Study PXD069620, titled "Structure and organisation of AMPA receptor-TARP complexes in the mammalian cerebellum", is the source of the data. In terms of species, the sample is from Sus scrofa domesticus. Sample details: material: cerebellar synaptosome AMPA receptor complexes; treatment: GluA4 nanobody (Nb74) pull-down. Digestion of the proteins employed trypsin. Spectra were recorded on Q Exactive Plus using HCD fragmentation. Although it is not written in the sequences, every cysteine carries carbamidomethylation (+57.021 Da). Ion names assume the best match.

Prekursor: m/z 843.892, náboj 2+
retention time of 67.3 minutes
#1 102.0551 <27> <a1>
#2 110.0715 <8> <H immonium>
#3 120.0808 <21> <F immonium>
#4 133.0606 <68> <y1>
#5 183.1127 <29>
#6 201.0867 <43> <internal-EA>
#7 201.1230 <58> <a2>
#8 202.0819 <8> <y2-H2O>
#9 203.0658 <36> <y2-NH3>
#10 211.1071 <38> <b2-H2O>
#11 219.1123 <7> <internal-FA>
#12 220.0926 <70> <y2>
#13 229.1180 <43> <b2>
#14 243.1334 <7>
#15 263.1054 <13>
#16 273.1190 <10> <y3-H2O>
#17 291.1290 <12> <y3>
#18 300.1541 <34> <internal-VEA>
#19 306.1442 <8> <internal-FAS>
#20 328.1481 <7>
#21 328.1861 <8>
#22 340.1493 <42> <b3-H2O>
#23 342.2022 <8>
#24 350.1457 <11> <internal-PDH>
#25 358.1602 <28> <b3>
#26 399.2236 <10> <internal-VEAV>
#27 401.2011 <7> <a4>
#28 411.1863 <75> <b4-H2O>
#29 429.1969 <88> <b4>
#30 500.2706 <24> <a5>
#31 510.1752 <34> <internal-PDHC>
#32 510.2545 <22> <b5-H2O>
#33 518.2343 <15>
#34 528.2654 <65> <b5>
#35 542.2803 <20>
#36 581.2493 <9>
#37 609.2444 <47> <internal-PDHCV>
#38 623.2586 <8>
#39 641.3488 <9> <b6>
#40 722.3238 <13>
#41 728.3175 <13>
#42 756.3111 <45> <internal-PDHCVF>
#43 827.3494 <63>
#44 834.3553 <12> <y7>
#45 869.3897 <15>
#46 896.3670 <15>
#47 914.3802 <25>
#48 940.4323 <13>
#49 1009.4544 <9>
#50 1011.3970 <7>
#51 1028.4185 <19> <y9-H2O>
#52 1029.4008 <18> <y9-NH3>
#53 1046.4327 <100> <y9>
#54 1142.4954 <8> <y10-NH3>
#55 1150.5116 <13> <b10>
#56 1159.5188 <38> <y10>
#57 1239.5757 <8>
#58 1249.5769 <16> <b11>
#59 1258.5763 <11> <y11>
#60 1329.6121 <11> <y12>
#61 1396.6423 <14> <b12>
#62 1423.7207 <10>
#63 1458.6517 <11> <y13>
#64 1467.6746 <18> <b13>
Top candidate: EVEAVIPDHCVFASN - 99%
PTMs: only the fixed ones
Molecular formula: C73H111N19O25S
Intensity explained: 80%
Bond coverage: 11 of 14
Measured neutral mass: 1685.769 Da
Cleavage: one end was not made by the enzyme